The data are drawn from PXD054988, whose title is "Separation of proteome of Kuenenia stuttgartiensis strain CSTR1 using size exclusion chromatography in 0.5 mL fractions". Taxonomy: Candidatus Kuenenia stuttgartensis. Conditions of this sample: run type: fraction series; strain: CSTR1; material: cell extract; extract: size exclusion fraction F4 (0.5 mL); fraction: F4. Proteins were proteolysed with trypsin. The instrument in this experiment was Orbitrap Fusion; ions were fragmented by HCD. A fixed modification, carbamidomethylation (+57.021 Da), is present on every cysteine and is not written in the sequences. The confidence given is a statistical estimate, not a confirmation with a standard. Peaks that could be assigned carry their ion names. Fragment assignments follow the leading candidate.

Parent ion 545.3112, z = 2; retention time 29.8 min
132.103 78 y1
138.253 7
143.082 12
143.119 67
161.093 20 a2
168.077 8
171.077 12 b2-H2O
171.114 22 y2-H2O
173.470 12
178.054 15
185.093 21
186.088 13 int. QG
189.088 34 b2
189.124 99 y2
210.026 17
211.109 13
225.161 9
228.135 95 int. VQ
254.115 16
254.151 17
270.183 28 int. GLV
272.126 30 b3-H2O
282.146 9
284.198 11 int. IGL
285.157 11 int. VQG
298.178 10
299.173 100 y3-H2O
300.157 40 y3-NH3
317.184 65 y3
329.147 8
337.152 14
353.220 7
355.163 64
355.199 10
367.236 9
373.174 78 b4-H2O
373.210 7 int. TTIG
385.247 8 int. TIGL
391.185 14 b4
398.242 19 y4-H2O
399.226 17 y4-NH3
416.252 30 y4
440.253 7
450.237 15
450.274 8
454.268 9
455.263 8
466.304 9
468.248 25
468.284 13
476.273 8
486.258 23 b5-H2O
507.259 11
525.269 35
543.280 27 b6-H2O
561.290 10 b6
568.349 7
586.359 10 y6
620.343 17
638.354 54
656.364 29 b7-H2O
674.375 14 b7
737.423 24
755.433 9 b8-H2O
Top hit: STTTIGLVQGL
Posterior probability: 0.99
PTMs: none
Chemical formula: C47H84N12O17
Error: +0.1 ppm
Bond coverage: 8 of 10
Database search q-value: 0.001
Protein: Formate--tetrahydrofolate ligase (ftsH, Q1PUK7)
Protein positions: 81-91
Order not shown by the fragments: S1-T2